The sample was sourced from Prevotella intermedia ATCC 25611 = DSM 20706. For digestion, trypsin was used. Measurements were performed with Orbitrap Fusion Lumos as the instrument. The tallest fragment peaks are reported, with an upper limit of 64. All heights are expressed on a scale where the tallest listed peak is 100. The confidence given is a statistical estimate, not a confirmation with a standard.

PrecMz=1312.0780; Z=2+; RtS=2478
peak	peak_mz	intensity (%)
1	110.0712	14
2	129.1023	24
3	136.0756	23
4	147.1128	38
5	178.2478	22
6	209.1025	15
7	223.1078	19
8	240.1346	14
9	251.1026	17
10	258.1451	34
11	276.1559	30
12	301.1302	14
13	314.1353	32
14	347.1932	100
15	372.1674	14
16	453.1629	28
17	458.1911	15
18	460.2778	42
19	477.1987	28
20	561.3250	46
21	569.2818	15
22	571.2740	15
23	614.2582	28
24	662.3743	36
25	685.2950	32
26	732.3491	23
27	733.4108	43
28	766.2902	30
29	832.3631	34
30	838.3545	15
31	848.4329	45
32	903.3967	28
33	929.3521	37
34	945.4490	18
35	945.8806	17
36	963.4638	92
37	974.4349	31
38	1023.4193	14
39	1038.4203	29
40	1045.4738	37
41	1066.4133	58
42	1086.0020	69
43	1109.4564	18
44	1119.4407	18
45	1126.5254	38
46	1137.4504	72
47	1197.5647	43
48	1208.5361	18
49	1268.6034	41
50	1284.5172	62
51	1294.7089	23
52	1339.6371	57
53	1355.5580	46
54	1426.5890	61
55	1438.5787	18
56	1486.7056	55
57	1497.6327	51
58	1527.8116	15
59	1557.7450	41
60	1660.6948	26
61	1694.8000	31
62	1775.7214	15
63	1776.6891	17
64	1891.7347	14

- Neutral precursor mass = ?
  2622.141 Da [(m/z − 1.00728) × 2].

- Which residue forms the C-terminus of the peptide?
  K, that is, lysine.

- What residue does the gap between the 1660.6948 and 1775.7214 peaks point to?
  The residue mass of asparagine (N) with deamidation is 115.0269, which matches the gap of 115.0266.

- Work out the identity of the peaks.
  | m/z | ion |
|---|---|
| 347.1932 | y3 |
| 963.4638 | y9 |
| 1137.4504 | b10 |
| 1086.0020 | y20^2 |
| 1284.5172 | b11 |
| 1426.5890 | b13 |
| 1066.4133 | b9 |
| 1339.6371 | y13 |
| 1486.7056 | y14 |
| 1497.6327 | b14 |
| 1355.5580 | b12 |
| 561.3250 | y5 |
| 848.4329 | y8 |
| 1197.5647 | y11 |
| 733.4108 | y7 |
| 460.2778 | y4 |
| 1268.6034 | y12 |
| 1557.7450 | y15 |
| 147.1128 | y1 |
| 1126.5254 | y10 |
| 929.3521 | b8 |
| 662.3743 | y6 |
| 258.1451 | y2-H2O |
| 314.1353 | int(PSE) |
| 685.2950 | int(PSEYHA) |
| 1694.8000 | y16 |
| 276.1559 | y2 |
| 766.2902 | b7 |
| 1038.4203 | a9 |
| 614.2582 | int(PSEYH) |
| 453.1629 | b4 |
| 477.1987 | int(PSEY) |
| 1660.6948 | b15 |
| 129.1023 | y1-H2O |
| 136.0756 | Imm-Y |
| 223.1078 | a2 |
| 1119.4407 | b10-H2O |
| 1109.4564 | a10 |
| 945.4490 | y9-H2O |
| 945.8806 | b17^2 |
| 251.1026 | b2 |
| 209.1025 | int(HA) |
| 1775.7214 | b16 |
| 372.1674 | int(YHA) |
| 110.0712 | Imm-H |
| 301.1302 | int(YH) |

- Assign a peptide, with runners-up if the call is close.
  YSSDPSEYHAFAAAYN[Deamidated]DATTIAEK (secure, 99%)

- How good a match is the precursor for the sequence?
  Compared with the calculated m/z (1312.0772), the error amounts to +0.6 ppm.

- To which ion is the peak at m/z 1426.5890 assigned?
  m/z 1426.5890, ion b13, the first 13 residues (YSSDPSEYHAFAA), charge 1+.

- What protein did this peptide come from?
  Lipocalin-like domain-containing protein (CTM59_04140, A0A2M8TMZ7), residues 269 to 292 (shared; other genes: 9).

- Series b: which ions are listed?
  b2, b4, b7, b8, b9, b10, b11, b12, b13, b14, b15, b16 and b17.